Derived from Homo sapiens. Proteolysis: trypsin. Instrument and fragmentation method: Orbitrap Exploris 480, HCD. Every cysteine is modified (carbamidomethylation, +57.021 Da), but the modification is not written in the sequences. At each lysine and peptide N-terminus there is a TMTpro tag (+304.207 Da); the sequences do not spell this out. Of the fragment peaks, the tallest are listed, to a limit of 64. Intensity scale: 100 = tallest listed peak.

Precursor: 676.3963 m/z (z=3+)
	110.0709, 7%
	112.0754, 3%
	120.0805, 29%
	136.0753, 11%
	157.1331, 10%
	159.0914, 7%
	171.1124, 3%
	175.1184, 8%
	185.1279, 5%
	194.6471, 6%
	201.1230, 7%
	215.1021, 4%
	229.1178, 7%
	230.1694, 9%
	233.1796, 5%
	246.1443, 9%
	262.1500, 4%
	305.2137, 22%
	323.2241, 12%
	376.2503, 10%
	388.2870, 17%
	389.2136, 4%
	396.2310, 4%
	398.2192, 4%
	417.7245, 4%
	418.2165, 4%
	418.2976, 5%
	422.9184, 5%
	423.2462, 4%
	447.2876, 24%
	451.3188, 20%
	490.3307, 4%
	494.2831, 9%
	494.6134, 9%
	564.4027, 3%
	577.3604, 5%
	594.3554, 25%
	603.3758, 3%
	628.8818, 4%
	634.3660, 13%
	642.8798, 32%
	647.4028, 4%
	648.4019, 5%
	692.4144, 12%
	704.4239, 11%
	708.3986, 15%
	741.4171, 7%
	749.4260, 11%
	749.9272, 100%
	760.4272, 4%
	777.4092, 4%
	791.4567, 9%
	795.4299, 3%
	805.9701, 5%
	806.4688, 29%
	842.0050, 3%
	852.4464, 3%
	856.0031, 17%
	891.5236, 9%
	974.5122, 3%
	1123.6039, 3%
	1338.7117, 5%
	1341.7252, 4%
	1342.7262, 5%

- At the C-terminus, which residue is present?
  Asparagine, i.e. N.

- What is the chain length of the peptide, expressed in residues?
  14 amino acid residues.

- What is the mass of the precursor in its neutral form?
  In daltons, 2026.167, from (m/z − 1.00728) × 3.

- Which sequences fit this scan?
  * AAFNSGKVDIVAIN, 0.99

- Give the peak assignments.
  120.0805  immonium F
157.1331  internal AI-CO
171.1124  internal VA
185.1279  internal AI
215.1021  internal VD
229.1178  y2-NH3
246.1443  y2
305.2137  cleaved tag
376.2503  b1
447.2876  b2
490.3307  internal GK
577.3604  internal SGK
594.3554  b3
634.3660  b7-NH3^2+
642.8798  b7^2+
647.4028  internal KVD
692.4144  b8^2+
704.4239  internal GKVD
708.3986  b4
741.4171  b9-NH3^2+
749.9272  b9^2+
795.4299  b5
806.4688  b10^2+
852.4464  b6
856.0031  b11^2+
891.5236  b12^2+

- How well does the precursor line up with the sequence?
  Theory gives m/z 676.3976; the error is then -1.8 ppm.

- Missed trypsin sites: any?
  1, on the C-terminal side of K7.

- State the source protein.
  Glyceraldehyde-3-phosphate dehydrogenase (GAPDH, P04406), residues 21 to 34.